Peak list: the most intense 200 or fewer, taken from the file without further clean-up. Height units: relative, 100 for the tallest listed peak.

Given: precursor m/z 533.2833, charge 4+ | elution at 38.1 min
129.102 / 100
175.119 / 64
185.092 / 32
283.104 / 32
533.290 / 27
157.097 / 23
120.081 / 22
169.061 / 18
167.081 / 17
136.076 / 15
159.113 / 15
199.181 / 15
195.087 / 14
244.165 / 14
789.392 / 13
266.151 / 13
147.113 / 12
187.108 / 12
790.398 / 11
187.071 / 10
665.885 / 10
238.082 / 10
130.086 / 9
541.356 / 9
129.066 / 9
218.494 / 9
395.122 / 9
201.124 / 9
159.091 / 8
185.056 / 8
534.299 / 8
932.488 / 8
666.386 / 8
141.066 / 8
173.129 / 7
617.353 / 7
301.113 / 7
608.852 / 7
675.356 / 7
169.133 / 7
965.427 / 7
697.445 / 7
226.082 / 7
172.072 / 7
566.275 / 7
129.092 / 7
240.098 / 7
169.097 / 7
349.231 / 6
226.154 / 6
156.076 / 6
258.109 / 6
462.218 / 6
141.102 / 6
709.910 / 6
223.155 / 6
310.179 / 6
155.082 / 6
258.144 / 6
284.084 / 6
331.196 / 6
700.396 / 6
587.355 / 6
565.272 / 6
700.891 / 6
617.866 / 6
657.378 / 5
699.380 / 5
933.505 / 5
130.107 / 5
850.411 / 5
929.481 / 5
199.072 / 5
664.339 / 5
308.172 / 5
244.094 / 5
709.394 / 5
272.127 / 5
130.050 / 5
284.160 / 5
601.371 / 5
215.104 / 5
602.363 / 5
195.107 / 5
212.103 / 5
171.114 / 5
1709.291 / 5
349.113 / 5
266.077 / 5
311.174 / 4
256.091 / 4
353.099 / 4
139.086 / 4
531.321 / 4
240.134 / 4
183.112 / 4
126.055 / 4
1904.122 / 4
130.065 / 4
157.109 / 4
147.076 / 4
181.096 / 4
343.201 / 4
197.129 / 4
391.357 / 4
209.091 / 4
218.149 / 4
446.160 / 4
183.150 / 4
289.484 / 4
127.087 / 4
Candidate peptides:
  EGNEPSVSPPPARDGVPIRR: 90%
Molecular formula: C90H148N30O30; Calculated monoisotopic mass: 2129.0978 Da; Intensity explained: 23%; Cleavages seen: 8 of 19; Measured neutral mass: 2129.104 Da
Assignments: y1-H2O = 157.109, b2-H2O = 169.061, y1 = 175.119, b2 = 187.071, internal-PPA = 266.151, b3-H2O = 283.104, b3-NH3 = 284.084, internal-PSV = 284.160, b3 = 301.113, y6++ = 349.231, y4 = 541.356, y11-NH3++ = 608.852, y11++ = 617.353, y12-NH3++ = 657.378, y12++ = 665.885, y12++ isotope = 666.386, y6 = 697.445, y13-H2O++ = 700.396, y13++ = 709.394

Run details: Experimental condition: material: conidial surface peptides (trypsin shaving); medium: potato dextrose agar. The digest was prepared with trypsin. What were the spectra measured on? Q Exactive HF.